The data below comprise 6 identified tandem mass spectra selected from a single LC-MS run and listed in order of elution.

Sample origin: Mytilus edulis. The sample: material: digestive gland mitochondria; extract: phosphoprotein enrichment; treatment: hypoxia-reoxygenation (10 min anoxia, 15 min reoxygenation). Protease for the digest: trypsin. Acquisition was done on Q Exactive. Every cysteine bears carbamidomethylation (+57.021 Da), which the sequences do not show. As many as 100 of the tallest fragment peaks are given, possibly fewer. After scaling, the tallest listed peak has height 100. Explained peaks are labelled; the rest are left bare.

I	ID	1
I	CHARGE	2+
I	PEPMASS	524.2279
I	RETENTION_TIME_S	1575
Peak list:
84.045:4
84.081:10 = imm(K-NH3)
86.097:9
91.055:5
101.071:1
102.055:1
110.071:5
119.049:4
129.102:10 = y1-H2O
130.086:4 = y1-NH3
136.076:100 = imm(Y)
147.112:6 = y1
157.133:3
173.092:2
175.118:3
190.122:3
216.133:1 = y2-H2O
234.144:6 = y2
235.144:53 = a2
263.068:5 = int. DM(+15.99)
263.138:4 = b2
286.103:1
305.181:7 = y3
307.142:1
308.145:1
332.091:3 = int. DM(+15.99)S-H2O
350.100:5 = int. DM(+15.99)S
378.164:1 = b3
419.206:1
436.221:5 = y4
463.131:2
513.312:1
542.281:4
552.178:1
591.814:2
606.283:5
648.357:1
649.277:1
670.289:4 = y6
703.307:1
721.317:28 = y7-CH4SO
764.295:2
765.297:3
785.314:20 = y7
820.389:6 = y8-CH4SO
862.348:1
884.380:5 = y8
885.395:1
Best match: YVDM(+15.99)SMASK
Confidence: 95%
Modifications: oxidation on M4
Chemical formula: C43H70N10O16S2
Precursor error: -0.0 ppm
Backbone bonds with an ion: 7 of 8

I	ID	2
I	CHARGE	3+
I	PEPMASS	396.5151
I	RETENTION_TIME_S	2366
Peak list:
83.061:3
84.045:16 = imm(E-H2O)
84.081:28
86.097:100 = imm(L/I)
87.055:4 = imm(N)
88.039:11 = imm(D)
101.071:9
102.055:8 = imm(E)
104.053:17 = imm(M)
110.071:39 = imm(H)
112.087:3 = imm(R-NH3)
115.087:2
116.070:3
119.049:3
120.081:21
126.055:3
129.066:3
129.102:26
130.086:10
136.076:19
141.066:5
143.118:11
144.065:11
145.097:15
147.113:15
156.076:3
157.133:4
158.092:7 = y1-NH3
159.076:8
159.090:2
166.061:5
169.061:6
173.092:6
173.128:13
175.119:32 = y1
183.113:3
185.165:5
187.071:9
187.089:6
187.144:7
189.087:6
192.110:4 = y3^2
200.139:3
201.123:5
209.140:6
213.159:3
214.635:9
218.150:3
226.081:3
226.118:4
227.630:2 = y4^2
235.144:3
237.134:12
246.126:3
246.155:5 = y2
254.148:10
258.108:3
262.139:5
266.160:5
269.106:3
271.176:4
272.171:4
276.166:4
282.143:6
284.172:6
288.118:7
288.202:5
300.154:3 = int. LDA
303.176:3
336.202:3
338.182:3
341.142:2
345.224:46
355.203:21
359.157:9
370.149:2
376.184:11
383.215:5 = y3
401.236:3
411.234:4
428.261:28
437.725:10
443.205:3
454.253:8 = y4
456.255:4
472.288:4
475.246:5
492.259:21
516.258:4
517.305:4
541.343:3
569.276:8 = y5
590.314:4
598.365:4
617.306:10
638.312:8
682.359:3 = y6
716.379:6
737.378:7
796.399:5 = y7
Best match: MMENLDAHAR
Confidence: 99%
Modifications: none
Chemical formula: C47H78N16O16S2
Precursor error: +1.0 ppm
Backbone bonds with an ion: 7 of 9

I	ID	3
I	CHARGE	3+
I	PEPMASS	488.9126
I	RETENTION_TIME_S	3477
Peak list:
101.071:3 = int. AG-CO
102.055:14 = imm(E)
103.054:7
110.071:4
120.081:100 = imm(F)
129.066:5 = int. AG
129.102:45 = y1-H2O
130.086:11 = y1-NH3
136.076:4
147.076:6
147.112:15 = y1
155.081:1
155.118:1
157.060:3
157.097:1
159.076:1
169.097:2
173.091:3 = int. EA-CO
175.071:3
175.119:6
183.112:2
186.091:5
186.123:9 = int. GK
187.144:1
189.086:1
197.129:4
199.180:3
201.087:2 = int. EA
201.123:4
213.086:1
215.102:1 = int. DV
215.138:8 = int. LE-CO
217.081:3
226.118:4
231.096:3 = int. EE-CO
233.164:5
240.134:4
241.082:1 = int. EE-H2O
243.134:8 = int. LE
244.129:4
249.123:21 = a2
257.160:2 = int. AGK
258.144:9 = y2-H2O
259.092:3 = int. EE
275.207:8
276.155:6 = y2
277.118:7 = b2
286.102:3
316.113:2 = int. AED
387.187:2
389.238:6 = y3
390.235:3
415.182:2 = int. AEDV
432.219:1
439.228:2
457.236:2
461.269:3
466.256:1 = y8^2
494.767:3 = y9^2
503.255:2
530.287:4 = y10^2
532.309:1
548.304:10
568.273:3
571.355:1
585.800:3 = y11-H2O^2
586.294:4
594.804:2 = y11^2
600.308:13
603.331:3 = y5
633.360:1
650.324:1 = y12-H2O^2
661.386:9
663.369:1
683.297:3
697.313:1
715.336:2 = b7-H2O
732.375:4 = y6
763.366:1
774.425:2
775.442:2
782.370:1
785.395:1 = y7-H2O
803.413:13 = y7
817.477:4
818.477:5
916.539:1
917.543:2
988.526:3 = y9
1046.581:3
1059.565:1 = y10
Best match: FEEAGKAEDVLEK
Confidence: 99%
Modifications: none
Chemical formula: C64H101N15O24
Precursor error: +1.1 ppm
Backbone bonds with an ion: 10 of 12

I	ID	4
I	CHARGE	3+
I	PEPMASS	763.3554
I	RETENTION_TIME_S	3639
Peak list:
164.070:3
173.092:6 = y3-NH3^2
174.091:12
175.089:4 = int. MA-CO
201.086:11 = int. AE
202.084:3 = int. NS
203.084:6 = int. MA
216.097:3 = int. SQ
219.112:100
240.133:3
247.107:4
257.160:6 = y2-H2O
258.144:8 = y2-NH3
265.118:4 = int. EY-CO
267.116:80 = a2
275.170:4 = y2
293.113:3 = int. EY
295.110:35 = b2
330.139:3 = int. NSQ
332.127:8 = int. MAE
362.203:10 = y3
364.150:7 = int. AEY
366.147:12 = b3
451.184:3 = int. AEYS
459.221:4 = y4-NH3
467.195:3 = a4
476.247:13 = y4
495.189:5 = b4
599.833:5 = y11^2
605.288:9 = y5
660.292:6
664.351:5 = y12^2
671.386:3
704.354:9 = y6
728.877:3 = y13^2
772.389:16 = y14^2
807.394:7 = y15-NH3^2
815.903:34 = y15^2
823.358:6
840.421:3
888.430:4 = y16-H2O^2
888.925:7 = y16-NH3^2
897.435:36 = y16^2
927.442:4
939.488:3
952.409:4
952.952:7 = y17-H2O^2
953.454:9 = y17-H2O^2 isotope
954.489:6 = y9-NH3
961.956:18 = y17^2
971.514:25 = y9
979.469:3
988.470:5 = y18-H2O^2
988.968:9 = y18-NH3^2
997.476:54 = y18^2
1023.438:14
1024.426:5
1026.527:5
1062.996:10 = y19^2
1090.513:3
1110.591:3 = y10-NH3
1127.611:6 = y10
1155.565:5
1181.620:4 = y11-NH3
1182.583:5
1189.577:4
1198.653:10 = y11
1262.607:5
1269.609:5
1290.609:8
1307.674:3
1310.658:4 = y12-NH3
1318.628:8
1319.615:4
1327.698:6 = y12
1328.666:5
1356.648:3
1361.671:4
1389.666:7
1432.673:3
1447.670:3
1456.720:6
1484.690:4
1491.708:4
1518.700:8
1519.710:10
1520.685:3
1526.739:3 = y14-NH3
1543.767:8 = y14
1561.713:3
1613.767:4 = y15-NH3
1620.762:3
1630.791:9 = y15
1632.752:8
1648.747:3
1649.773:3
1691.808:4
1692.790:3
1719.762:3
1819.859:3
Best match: YMAEYSSEEARPGIVENSQK
Confidence: 99%
Modifications: none
Chemical formula: C97H150N26O36S
Precursor error: +0.7 ppm
Backbone bonds with an ion: 16 of 19

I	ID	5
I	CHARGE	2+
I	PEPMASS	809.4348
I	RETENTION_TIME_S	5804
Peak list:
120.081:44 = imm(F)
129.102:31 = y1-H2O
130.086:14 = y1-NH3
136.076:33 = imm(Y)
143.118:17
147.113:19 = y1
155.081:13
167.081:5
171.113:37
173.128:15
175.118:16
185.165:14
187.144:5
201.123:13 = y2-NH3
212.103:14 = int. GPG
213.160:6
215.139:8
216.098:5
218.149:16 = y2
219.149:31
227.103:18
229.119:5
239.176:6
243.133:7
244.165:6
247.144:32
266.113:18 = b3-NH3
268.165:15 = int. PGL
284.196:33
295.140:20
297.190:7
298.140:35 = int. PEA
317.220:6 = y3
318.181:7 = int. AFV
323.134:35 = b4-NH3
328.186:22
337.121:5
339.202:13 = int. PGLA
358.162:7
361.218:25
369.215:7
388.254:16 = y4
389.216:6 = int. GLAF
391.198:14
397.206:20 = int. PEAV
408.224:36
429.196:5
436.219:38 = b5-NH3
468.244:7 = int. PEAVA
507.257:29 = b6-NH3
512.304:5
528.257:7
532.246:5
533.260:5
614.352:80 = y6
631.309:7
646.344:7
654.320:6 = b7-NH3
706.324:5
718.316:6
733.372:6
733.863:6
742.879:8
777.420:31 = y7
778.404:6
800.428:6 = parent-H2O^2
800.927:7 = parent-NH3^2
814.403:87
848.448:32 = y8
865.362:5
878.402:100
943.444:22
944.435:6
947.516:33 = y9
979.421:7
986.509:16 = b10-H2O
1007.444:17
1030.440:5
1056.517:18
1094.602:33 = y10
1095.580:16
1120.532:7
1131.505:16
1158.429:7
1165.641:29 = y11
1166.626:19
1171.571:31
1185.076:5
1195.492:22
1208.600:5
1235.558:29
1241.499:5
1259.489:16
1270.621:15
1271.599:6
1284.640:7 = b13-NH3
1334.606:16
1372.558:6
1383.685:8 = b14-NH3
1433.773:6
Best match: QGPGLAFVAYPEAVAK
Confidence: 99%
Modifications: none
Chemical formula: C76H116N18O21
Precursor error: -0.7 ppm
Backbone bonds with an ion: 10 of 15
Looks chimeric with: AVLVDLEPGTM(+15.99)DSVR (2+, m/z 809.41): b2 171.11, y1 175.12, b3 284.20, y3 361.22, y8 878.40, y9 1007.44, y10 1120.53, y11 1235.56

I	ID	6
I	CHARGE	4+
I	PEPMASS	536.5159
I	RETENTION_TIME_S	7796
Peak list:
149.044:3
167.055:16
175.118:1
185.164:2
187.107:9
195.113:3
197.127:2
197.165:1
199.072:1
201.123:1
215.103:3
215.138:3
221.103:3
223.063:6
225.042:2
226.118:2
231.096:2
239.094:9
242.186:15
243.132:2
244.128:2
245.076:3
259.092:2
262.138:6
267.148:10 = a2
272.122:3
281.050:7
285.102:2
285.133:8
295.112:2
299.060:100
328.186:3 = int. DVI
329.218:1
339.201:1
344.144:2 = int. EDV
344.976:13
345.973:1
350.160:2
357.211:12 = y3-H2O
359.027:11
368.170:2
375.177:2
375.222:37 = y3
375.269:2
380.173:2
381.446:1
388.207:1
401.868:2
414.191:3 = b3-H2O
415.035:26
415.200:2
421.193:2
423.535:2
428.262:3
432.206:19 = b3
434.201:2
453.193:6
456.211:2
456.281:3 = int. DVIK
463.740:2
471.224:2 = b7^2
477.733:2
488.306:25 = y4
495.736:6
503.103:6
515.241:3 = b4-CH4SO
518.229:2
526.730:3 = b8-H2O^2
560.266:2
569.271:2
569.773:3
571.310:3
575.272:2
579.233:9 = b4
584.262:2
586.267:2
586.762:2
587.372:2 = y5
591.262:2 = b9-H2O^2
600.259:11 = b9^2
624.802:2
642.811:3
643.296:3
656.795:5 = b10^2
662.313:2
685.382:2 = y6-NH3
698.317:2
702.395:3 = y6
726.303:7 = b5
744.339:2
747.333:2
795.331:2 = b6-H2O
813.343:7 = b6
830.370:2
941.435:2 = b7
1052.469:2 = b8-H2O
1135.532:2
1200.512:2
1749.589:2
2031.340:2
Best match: FFHM(+15.99)FSKEELEDVIKDI
Confidence: 99%
Modifications: oxidation on M4
Chemical formula: C99H147N21O30S
Precursor error: +0.1 ppm
Backbone bonds with an ion: 11 of 16